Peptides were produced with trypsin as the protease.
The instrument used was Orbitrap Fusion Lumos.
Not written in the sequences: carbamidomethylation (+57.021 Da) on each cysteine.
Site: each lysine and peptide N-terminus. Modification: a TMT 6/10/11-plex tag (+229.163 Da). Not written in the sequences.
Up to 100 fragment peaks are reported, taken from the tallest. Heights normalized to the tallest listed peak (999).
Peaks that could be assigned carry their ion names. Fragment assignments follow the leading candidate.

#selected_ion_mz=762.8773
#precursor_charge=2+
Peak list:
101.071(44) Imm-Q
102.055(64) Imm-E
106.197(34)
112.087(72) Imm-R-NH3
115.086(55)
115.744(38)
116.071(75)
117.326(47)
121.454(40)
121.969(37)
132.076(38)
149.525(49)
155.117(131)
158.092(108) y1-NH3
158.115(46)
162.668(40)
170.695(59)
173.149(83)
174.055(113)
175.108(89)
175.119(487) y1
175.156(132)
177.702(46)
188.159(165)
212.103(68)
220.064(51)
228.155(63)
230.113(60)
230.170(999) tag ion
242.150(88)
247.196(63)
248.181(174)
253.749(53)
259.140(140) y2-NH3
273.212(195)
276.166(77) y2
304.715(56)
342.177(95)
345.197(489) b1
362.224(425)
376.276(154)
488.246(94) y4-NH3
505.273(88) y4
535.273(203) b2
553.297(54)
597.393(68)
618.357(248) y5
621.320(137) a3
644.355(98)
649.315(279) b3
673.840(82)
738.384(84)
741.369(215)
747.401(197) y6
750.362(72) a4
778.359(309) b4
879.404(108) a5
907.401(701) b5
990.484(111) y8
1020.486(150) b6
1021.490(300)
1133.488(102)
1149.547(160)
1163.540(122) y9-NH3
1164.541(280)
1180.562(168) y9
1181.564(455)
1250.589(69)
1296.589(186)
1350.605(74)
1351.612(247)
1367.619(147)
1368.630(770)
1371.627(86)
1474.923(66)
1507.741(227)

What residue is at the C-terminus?
R, arginine.

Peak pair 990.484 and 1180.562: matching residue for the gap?
The gap amounts to 190.078; the matching residue is tryptophan (W) with oxidation to kynurenine at residue mass 190.074.

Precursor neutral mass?
With 1.00728 as the proton mass, (m/z − 1.00728) × 2 = 1523.740 Da.

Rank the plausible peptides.
  DW[+3.9949]NEELQTTR (prob. 0.90)

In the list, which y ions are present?
y1, y2, y4, y5, y6, y8 and y9.

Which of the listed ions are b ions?
b1, b2, b3, b4, b5 and b6.